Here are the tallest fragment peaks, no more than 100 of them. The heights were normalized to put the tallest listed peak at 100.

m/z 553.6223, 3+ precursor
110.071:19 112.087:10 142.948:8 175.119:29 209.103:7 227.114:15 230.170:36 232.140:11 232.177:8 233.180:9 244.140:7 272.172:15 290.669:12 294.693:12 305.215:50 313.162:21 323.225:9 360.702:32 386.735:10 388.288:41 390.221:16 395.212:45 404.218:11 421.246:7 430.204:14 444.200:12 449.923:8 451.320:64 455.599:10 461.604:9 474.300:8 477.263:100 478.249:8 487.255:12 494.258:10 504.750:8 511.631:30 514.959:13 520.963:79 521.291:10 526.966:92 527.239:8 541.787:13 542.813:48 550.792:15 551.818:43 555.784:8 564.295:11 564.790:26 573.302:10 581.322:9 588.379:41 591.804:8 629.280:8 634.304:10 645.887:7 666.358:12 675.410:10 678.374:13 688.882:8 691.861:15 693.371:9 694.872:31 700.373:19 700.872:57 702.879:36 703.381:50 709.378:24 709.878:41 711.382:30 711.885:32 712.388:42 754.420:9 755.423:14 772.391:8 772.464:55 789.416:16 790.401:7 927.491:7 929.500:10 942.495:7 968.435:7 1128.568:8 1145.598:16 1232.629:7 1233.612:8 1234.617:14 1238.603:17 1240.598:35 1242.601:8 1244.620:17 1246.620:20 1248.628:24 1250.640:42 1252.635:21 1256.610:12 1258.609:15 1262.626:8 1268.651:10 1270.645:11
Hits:
1. [+304.2071]-GDSRS[+79.9663]PSHK[+304.2071]	0.99
Calculated mass: 1657.8434 Da; Explained intensity: 32%; Bond coverage: 7 of 8; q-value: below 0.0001; Order not shown by the fragments: G1-D2
Fragment annotation:
mz,ion
110.071,imm(H)
112.087,imm(R-17)
294.693,y2(2+)
305.215,whole tag
360.702,b4(2+)
386.735,y4(2+)
395.212,b5-98(2+)
421.246,y5-98(2+)
444.200,b5(2+)
451.320,y1
477.263,b2
487.255,b7-98(2+)
520.963,prec-98(3+)
527.239,b7-18(2+)
542.813,y7-98(2+)
555.784,b8-98(2+)
564.295,b3
588.379,y2
591.804,y7(2+)
675.410,y3
772.464,y4
789.416,b5-98

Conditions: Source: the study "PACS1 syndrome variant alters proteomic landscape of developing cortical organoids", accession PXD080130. The sample was sourced from Homo sapiens. Experimental condition: material: cortical organoids. Digestion: trypsin. Run on Orbitrap Fusion Lumos, fragmented with HCD.